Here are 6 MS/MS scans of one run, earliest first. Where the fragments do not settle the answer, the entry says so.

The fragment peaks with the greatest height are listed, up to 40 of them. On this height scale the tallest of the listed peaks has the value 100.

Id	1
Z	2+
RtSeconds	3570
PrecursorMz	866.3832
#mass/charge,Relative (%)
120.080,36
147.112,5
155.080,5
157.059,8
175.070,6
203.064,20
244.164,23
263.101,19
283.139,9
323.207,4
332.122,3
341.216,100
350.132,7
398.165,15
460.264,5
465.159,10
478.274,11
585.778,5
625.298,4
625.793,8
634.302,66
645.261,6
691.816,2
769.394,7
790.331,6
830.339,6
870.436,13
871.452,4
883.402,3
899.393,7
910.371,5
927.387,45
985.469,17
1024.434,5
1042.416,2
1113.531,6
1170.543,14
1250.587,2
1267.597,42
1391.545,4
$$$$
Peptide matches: {"SDFDPGQDTYQHPPK": "firm, 99%"}
Mods: none
Calculated mass: 1730.7536 Da
Error: -1.0 ppm
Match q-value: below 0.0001
Protein: Aconitate hydratase, mitochondrial (Aco2, Q99KI0)
Neutral mass: 1730.752 Da
Order not shown by the fragments: S1-D2, Y10-Q11
Ions assigned:
147.11	y1
244.16	y2
341.22	y3
478.27	y4
769.39	y6
870.44	y7
985.47	y8
1113.53	y9
1170.54	y10
585.78	y10^2
1267.60	y11
634.30	y11^2
691.82	y12^2
203.06	b2
350.13	b3
465.16	b4
1391.55	b12
323.21	y3-H2O
460.26	y4-H2O
625.30	y11-H2O^2
625.79	y11-NH3^2
332.12	b3-H2O
175.07	a2
155.08	int(PG)
263.10	int(DF)
283.14	int(PGQ)
398.17	int(DPGQ)
120.08	imm. F

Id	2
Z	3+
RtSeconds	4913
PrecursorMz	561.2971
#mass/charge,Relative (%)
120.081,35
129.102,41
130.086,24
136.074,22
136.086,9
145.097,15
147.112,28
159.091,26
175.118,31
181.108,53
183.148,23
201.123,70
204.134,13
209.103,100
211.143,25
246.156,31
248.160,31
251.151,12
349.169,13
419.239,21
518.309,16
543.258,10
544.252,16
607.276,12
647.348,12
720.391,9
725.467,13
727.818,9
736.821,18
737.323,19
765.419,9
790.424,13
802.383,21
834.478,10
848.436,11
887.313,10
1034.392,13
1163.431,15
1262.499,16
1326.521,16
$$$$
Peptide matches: {"TAPGSLDHITVVTADGK": "tentative, 60%"}
Neutral mass: 1680.869 Da
Ions assigned:
147.11	y1
204.13	y2
790.42	y8
129.10	y1-H2O
130.09	y1-NH3
145.10	a2

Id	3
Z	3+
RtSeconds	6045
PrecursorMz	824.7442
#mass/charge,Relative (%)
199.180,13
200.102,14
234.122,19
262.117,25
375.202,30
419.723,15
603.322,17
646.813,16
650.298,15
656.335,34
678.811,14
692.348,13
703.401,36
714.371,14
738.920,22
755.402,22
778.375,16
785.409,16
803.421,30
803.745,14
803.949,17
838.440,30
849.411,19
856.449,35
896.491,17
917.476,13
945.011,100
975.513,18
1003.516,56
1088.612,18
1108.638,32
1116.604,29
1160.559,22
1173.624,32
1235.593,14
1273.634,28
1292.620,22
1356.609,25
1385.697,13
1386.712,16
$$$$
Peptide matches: {"RLAAEDVTFIGPDTHAIQAM(ox)GDK": "good, 90%"}
Mods: oxidation on M20
Calculated mass: 2471.2115 Da
Error: -0.3 ppm
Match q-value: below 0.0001
Protein: Propionyl-CoA carboxylase alpha chain, mitochondrial (Pcca, Q91ZA3)
Neutral mass: 2471.211 Da
Order not shown by the fragments: R1-D6, P12-D13, T14-H15, I17-K23
Ions assigned:
778.38	y7
849.41	y8
650.30	y12^2
1356.61	y13
678.81	y13^2
656.34	b6
755.40	b7
856.45	b8
1003.52	b9
1116.60	b10
1173.62	b11
1385.70	b13
714.37	y7-CH4SO
785.41	y8-CH4SO
1235.59	y12-CH4SO
1292.62	y13-CH4SO
646.81	y13-CH4SO^2
838.44	b8-H2O
419.72	b8-H2O^2
1088.61	a10
200.10	int(QA)
1386.71	b13+i

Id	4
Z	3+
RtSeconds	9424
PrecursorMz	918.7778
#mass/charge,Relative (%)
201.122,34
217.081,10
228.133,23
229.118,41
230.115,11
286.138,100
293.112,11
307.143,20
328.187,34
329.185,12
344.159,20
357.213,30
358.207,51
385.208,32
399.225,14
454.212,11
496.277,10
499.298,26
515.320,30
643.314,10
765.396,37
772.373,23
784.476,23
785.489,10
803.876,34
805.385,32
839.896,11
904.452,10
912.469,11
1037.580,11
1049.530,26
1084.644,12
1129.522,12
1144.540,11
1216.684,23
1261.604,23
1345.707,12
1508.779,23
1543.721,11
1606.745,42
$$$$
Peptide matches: {"AVDVLSELSYAPM(ox)TPDHFPTLFC(cam)K": "good, 90%"}
Mods: oxidation on M13 and carbamidomethylation on C23
Calculated mass: 2753.3081 Da
Error: +1.3 ppm
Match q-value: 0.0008
Protein: Pyruvate dehydrogenase phosphatase regulatory subunit, mitochondrial (Pdpr, Q7TSQ8)
Neutral mass: 2753.312 Da
Order not shown by the fragments: A1-D3, L5-A11, P12-T14, P15-D16, P19-L21, C23-K24
Ions assigned:
307.14	y2
454.21	y3
765.40	y6
912.47	y7
1049.53	y8
1261.60	y10
1606.75	y13
803.88	y13^2
286.14	b3
385.21	b4
357.21	a4
328.19	int(DVL)

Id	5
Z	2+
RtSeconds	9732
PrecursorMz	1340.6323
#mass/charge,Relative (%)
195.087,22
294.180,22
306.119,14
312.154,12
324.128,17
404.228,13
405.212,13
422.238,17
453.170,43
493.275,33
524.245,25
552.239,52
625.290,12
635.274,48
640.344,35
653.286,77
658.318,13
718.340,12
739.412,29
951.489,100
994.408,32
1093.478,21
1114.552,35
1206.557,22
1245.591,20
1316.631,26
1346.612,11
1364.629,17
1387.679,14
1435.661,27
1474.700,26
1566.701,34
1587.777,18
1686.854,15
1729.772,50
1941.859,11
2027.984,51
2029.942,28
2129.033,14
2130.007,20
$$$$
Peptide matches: {"HGEEVTPEDVLSAAMYPDVFAQFK": "firm, 99%"}
Mods: none
Calculated mass: 2679.2527 Da
Error: -1.0 ppm
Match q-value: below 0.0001
Neutral mass: 2679.250 Da
Order not shown by the fragments: H1-G2, P7-D9, P17-D18, F23-K24
Ions assigned:
294.18	y2
422.24	y3
493.28	y4
640.34	y5
739.41	y6
951.49	y8
1114.55	y9
1245.59	y10
1316.63	y11
1387.68	y12
1474.70	y13
1587.78	y14
1686.85	y15
2027.98	y18
2129.03	y19
195.09	b2
324.13	b3
453.17	b4
552.24	b5
653.29	b6
994.41	b9
1093.48	b10
1206.56	b11
1364.63	b13
1435.66	b14
718.34	b14^2
1566.70	b15
1729.77	b16
1941.86	b18
404.23	y3-H2O
405.21	y3-NH3
306.12	b3-H2O
635.27	b6-H2O
1346.61	b13-H2O
524.25	a5
625.29	a6
312.15	int(PDV)
658.32	int(PDVFAQ)

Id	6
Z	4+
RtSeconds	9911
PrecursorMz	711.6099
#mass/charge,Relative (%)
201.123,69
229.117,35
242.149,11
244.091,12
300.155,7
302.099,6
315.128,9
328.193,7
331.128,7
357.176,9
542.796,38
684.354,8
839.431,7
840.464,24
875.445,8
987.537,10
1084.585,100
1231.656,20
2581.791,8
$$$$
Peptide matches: {"DILQDVLDADLSNEAFPFSTHQLVR": "good, 90%"}
Mods: none
Calculated mass: 2842.4137 Da
Error: -1.1 ppm
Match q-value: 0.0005
Protein: Sarcosine dehydrogenase, mitochondrial (Sardh, Q99LB7)
Neutral mass: 2842.410 Da
Order not shown by the fragments: D1-I2, L3-V6, L7-A15, S19-R25
Ions assigned:
840.46	y7
987.54	y8
1084.59	y9
542.80	y9^2
1231.66	y10
229.12	b2
684.35	b6
201.12	a2
242.15	int(LQ)
244.09	int(QD)
300.16	int(LDA)
302.10	int(DAD)
315.13	int(NEA)
357.18	int(LQD)

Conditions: Organism of origin: Mus musculus. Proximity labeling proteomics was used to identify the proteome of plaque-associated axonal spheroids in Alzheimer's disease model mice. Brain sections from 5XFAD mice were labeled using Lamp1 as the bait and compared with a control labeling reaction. Cleavage enzyme: trypsin. Spectra from Q Exactive, fragmentation method HCD.